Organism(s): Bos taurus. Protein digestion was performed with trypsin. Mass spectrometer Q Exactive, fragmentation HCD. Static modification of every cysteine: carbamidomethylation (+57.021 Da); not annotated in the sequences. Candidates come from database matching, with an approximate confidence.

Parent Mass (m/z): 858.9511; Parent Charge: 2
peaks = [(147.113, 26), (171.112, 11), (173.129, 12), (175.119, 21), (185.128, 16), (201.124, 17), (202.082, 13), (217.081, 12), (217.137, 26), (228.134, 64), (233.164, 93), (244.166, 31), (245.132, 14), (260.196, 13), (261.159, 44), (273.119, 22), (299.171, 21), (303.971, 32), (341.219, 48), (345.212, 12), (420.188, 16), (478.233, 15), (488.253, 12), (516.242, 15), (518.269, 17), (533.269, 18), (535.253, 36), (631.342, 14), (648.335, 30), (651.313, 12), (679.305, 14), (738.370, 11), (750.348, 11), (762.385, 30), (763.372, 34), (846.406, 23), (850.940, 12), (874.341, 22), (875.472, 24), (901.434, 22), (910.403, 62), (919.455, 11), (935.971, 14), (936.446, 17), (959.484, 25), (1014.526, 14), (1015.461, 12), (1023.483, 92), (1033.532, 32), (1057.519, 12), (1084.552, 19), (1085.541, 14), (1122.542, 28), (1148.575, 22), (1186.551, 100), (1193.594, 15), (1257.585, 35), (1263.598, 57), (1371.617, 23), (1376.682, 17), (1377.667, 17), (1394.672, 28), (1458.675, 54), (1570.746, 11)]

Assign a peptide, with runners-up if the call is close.
1. LNLLDDGTLMIQNTR [0.99]

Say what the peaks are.
175.119,y1
228.134,b2
341.219,b3
518.269,y4
631.342,y5
762.385,y6
875.472,y7
959.484,y8-NH3
1033.532,y9
1148.575,y10
1263.598,y11
1376.682,y12

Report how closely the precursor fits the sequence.
By calculation the m/z is 858.9511, which means an error of 0.0 ppm.

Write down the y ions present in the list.
y1, y4, y5, y6, y7, y9, y10, y11 and y12.

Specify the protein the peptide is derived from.
Lactoperoxidase (PXDN, A0A3Q1LMN6), residues 291 to 305.

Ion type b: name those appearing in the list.
b2 and b3.